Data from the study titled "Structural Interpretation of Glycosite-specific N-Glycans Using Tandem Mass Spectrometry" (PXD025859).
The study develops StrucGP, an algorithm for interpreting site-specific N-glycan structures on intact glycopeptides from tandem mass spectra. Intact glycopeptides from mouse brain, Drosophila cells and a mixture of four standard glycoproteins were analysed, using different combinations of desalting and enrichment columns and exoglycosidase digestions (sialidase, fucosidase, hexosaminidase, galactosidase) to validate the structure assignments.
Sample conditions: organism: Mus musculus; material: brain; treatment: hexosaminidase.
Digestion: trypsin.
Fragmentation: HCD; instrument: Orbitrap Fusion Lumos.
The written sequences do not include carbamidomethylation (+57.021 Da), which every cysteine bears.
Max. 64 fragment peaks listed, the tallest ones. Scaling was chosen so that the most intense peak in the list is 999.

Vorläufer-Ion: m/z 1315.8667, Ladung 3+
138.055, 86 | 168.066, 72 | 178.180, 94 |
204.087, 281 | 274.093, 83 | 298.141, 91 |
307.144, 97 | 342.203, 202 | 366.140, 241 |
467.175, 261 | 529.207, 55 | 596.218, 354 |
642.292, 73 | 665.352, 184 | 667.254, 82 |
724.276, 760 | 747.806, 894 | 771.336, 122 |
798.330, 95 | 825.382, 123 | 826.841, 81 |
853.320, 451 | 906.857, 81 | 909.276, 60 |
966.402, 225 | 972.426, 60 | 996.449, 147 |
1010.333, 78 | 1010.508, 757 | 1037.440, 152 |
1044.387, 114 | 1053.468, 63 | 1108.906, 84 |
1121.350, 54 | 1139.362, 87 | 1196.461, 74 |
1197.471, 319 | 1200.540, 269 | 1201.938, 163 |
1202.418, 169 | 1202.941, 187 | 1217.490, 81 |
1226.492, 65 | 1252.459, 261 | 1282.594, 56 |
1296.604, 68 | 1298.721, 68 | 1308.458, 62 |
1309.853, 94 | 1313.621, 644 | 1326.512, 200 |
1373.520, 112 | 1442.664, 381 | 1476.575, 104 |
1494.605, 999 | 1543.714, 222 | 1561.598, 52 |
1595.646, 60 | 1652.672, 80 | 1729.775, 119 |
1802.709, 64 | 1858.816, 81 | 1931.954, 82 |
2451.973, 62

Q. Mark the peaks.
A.
* 298.141 = internal-PAE
* 307.144 = y2
* 342.203 = b3
* 467.175 = y3
* 529.207 = internal-PAECA
* 596.218 = y4
* 642.292 = internal-PAECAL
* 665.352 = b6
* 667.254 = y5
* 724.276 = y6
* 747.806 = y13^2
* 798.330 = y14^2
* 825.382 = b7
* 826.841 = y15^2
* 853.320 = y7
* 906.857 = y16^2
* 966.402 = y8
* 996.449 = b9
* 1037.440 = y9
* 1044.387 = y18^2
* 1053.468 = b10
* 1108.906 = y19^2
* 1197.471 = y10
* 1200.540 = b11
* 1201.938 = y21^2
* 1252.459 = y22^2
* 1296.604 = b12-NH3
* 1309.853 = p-H2O^3
* 1313.621 = b12
* 1326.512 = y11
* 1373.520 = y24^2
* 1442.664 = b13
* 1494.605 = y13
* 1543.714 = b14
* 1595.646 = y14
* 1652.672 = y15
* 1729.775 = b16
* 1802.709 = y32^2
* 1858.816 = b17
* 2451.973 = b22

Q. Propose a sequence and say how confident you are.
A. LLDPPECGNGFIETGEECDCGTPAECALEGAECCK
P(correct): 99%

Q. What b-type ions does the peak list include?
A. b3, b6, b7, b9, b10, b11, b12, b13, b14, b16, b17 and b22.

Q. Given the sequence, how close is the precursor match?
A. Against the calculated m/z of 1315.8611, the error is +4.3 ppm.